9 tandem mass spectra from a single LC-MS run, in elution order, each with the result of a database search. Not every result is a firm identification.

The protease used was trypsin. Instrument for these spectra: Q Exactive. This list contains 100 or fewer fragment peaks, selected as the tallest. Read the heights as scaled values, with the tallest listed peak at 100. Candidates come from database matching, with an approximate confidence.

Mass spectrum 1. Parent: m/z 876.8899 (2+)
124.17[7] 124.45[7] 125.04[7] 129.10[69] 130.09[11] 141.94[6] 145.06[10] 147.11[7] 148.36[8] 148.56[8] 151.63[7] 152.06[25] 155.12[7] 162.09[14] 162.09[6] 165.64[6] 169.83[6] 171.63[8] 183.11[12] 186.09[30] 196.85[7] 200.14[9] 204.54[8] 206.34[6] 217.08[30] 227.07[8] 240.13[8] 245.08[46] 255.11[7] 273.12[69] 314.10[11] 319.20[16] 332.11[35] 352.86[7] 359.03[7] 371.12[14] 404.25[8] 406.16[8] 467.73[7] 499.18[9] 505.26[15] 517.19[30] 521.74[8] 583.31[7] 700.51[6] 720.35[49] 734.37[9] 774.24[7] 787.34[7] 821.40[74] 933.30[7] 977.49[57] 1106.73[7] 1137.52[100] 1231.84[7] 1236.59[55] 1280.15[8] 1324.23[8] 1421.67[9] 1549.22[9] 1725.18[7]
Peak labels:
147.11  y1 +K
319.20  y3 +TA
505.26  y5 +GE
720.35  y7 +SQ
821.40  y8 +T
977.49  y10 +GV
1137.52  y11 +C(cam)
1236.59  y12 +V
1421.67  y14 +GQ
245.08  b2 +DE
332.11  b3 +S
517.19  b5 +GQ
129.10  y1-H2O
130.09  y1-NH3
200.14  y2-H2O
227.07  b2-H2O
314.10  b3-H2O
371.12  b4-H2O
499.18  b5-H2O
217.08  a2
145.06  int. SG
186.09  int. GQ
255.11  int. SGQ-H2O
273.12  int. SGQ
Likeliest peptide: DESGQVC(cam)GVTSQGETAK
Reliability: near certain
Neutral mass: 1751.765 Da
Cleavage: one end was not made by the enzyme

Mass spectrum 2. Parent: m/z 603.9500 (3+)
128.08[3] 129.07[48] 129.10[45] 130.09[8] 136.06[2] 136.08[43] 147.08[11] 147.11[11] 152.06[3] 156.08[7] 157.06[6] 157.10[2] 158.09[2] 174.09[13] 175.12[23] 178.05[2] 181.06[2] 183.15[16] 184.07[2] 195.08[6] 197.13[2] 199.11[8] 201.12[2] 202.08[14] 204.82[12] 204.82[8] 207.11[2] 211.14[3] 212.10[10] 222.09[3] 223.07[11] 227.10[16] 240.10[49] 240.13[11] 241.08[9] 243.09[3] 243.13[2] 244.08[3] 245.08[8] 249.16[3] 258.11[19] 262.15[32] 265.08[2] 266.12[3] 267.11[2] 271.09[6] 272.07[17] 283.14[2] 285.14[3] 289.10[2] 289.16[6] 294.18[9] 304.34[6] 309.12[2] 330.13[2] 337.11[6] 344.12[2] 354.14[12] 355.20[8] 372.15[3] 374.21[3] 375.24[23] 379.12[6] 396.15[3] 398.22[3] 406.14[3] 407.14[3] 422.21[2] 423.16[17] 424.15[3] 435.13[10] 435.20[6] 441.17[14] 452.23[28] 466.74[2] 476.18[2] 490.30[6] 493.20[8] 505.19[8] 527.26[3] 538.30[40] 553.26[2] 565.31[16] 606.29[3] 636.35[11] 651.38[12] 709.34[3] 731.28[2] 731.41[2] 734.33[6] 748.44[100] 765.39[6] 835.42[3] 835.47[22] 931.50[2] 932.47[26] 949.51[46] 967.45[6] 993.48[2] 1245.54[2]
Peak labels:
147.11  y1 +K
294.18  y2 +F
197.13  y3++ +V
490.30  y4 +P
835.42  y7 +GQC(cam)
932.47  y8 +P
466.74  y8++
289.10  b2 +QC(cam)
129.10  y1-H2O
130.09  y1-NH3
271.09  b2-H2O
272.07  b2-NH3
435.13  b3-NH3
505.19  b4-H2O
731.28  b6-H2O
136.08  imm. Y
Likeliest peptide: QC(cam)YAPEKPGQC(cam)PVFK at M+1
Reliability: very likely
Neutral mass: 1808.828 Da (M+1 peak)

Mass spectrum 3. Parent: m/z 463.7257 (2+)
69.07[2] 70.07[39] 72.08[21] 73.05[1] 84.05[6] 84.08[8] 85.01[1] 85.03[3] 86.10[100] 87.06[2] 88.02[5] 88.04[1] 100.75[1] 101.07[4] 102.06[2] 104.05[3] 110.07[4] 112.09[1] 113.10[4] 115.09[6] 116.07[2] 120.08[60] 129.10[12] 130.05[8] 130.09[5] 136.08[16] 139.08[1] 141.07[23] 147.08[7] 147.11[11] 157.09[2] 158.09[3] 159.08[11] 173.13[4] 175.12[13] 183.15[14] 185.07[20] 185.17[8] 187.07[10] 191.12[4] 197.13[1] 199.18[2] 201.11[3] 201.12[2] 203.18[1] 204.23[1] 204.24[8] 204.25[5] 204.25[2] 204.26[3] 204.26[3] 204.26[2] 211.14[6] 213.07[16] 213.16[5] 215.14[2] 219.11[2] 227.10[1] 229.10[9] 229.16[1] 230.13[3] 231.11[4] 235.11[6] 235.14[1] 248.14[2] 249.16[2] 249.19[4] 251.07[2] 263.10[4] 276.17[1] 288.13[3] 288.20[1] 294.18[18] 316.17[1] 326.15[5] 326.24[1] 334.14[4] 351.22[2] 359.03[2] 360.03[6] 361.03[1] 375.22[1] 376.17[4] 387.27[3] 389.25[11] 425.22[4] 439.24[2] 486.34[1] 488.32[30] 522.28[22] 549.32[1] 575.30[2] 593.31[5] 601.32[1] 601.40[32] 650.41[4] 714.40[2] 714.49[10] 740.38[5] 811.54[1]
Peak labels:
147.11  y1 +K
294.18  y2 +F
425.22  y3 +M
522.28  y4 +P
593.31  y5 +A
740.38  y6 +F
187.07  b2 +AD
334.14  b3 +F
129.10  y1-H2O
130.09  y1-NH3
159.08  a2
316.17  int. FAP
376.17  int. PMF
70.07  imm. P
84.08  imm. K-NH3
88.04  imm. D
104.05  imm. M
120.08  imm. F
Likeliest peptide: ADFAPMFK
Reliability: very likely
Neutral mass: 925.437 Da
Cleavage: one end was not made by the enzyme

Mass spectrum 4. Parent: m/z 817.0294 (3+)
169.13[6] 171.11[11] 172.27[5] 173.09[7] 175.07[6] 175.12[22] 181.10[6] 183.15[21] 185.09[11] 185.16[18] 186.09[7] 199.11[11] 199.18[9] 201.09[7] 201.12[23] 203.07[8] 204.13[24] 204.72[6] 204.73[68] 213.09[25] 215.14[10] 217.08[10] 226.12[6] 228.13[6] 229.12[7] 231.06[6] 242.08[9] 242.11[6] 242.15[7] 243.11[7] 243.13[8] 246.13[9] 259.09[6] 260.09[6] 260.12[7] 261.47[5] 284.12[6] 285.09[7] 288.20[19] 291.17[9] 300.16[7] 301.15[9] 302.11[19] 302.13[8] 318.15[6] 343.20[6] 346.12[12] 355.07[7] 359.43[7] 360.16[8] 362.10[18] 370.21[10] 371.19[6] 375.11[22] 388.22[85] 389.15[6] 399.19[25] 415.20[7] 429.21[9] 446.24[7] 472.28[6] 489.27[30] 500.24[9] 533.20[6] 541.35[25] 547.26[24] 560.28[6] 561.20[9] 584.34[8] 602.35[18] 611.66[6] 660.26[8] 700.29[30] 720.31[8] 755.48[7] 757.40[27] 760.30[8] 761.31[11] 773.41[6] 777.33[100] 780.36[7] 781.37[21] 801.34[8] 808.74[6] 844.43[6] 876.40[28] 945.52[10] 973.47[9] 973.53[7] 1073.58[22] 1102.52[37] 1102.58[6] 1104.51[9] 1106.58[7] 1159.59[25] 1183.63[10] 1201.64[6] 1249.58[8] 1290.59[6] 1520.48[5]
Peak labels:
204.13  y2 +GK
446.24  y4 +QN
560.28  y5 +N
720.31  y6 +C(cam)
777.33  y7 +G
876.40  y8 +V
1104.51  y10 +DL
1290.59  y11 +W
203.07  b2 +DS
260.09  b3 +G
375.11  b4 +D
561.20  b5 +W
660.26  b6 +V
761.31  b7 +T
301.15  y3-NH3
429.21  y4-NH3
760.30  y7-NH3
242.08  b3-H2O
175.07  a2
533.20  a5
284.12  int. TAE-H2O
300.16  int. TPT
302.13  int. TAE
371.19  int. TPTA
399.19  int. PTAE
415.20  int. WDL
700.29  int. PTAEWD
Likeliest peptide: DSGDWVTPTAEWDLVGC(cam)NQNGK
Reliability: near certain
Neutral mass: 2448.066 Da
Cleavage: one end was not made by the enzyme

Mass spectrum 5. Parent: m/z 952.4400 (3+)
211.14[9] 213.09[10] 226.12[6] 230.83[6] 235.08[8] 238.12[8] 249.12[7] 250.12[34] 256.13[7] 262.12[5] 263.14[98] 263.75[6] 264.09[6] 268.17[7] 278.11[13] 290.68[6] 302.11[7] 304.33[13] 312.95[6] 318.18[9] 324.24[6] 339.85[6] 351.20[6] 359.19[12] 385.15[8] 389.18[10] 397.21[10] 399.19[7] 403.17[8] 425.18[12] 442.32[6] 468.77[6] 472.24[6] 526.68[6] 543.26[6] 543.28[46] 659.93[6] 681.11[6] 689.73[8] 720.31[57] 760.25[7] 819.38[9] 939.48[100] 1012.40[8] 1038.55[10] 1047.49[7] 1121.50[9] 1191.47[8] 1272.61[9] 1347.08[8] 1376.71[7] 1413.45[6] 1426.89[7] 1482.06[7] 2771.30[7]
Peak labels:
359.19  y3 +PDK
543.28  y5 +PS
939.48  y9
1038.55  y10 +V
1272.61  y12 +SM(ox)
278.11  b2 +NY
425.18  b3 +F
263.14  y5-H2O++
1376.71  y14-CH4SO
250.12  a2
213.09  int. N(deam)P
235.08  int. SM(ox)
238.12  int. PAS-H2O
256.13  int. PAS
268.17  int. PGI
397.21  int. PGIE
403.17  int. PASM(ox)
Likeliest peptide: NYFAEIEQSAFN(deam)PASM(ox)VPGIEPSPDK
Reliability: likely
Not ruled out: NYFAEIEQ(deam)SAFNPASM(ox)VPGIEPSPDK (long shot)
Neutral mass: 2854.298 Da

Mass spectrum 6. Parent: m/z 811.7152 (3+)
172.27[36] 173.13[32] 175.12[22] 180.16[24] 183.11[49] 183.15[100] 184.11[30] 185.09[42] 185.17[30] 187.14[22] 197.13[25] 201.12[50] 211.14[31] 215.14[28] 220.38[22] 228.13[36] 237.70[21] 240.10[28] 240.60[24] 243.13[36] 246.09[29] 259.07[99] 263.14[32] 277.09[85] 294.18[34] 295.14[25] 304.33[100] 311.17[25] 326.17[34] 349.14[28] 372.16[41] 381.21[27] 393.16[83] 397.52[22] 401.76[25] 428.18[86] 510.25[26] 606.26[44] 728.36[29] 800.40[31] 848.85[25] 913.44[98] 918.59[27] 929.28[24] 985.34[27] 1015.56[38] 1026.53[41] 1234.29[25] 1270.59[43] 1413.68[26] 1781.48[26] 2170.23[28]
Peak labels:
294.18  y2 +FK
381.21  y3 +S
510.25  y4 +Q(deam)
728.36  y6 +FA
913.44  y8 +NA
1026.53  y9 +I
1270.59  y11 +DE
277.09  b2 +EM(ox)
259.07  b2-H2O
326.17  b3-CH4SO
372.16  b3-H2O
606.26  b5-H2O
428.18  int. PSQD
Likeliest peptide: EM(ox)LYALNPSQDEINAFAQ(deam)SFK
Reliability: very likely
Neutral mass: 2432.124 Da

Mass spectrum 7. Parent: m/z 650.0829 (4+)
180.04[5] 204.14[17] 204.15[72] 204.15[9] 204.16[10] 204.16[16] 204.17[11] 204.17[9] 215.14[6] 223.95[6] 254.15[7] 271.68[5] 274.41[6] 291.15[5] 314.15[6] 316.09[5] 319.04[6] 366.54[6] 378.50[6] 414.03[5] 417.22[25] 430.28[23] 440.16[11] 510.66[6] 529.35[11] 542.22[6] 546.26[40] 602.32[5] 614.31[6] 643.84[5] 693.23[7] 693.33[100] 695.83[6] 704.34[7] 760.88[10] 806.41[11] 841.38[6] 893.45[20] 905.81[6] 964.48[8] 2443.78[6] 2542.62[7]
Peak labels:
417.22  y3 +NQR
546.26  y4 +E
693.33  y5 +F
806.41  y6 +I
893.45  y7 +S
964.48  y8 +A
841.38  b8
704.34  b14++
760.88  b15++ +L
215.14  int. IT
Likeliest peptide: GADVNRP(ox)DSHGITALLASIFENQR
Reliability: long shot
Neutral mass: 2596.302 Da

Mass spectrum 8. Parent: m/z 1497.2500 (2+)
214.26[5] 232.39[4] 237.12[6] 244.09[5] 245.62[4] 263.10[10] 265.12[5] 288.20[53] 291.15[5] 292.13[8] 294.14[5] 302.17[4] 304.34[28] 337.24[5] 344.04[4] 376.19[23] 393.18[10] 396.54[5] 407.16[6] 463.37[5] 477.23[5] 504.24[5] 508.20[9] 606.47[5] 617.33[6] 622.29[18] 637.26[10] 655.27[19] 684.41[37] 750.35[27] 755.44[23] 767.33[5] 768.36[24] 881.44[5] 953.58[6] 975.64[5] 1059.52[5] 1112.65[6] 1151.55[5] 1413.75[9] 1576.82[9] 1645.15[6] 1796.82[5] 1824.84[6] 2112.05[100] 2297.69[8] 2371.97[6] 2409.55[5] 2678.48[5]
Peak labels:
288.20  y2 +IR
684.41  y6
755.44  y7 +A
953.58  y9 +VV
1413.75  y15
1576.82  y16 +Y
2112.05  y21
265.12  b2 +TY
393.18  b3 +Q
508.20  b4 +D
655.27  b5 +F
768.36  b6 +L
881.44  b7 +I
637.26  b5-H2O
750.35  b6-H2O
237.12  a2
244.09  int. QD
263.10  int. DF
292.13  int. YQ
376.19  int. DFL
407.16  int. YQD
504.24  int. QDFL
Likeliest peptide: TYQDFLIPSSTYYGGGMSAVVAPIADIR at M+1
Reliability: very likely
Neutral mass: 2992.485 Da (M+1 peak)

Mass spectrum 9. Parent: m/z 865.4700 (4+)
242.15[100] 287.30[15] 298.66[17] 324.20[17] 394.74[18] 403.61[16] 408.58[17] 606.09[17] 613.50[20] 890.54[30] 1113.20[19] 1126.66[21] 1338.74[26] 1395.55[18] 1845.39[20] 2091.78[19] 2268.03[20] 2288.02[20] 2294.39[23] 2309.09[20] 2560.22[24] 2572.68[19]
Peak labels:
890.54  y7
1126.66  y9 +HV
1338.74  y11 +PD
242.15  b3 +AVA
Likeliest peptide: AVAVC(cam)NQPQQLLQLFHGTLPDHVFQLLIEK at M+2
Reliability: toss-up
Neutral mass: 3457.851 Da (M+2 peak)